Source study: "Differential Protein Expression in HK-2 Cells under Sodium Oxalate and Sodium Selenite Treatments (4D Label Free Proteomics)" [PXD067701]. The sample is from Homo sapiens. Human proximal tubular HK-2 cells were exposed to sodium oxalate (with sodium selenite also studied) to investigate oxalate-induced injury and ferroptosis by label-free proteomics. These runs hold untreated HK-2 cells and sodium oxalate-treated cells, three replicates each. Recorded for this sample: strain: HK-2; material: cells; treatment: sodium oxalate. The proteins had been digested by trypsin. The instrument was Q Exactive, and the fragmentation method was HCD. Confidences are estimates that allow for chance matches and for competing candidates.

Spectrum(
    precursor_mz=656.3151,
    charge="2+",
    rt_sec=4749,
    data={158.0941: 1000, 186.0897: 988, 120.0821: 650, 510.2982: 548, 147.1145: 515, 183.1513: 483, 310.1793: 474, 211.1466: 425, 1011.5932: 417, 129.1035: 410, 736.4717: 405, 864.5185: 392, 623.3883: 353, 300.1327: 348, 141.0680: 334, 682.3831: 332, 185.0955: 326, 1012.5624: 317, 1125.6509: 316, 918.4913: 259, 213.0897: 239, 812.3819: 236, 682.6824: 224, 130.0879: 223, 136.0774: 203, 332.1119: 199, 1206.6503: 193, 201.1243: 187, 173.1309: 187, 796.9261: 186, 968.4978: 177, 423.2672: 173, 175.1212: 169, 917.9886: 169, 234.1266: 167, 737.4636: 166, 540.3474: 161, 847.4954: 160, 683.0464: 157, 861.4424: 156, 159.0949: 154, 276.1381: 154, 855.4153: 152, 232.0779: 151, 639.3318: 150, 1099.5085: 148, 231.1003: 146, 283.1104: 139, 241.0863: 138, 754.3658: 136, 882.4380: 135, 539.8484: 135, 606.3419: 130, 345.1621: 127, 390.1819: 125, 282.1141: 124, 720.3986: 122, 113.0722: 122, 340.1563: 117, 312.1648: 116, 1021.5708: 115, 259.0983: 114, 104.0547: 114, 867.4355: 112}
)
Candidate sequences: not identified
Observed mass: 1310.616 Da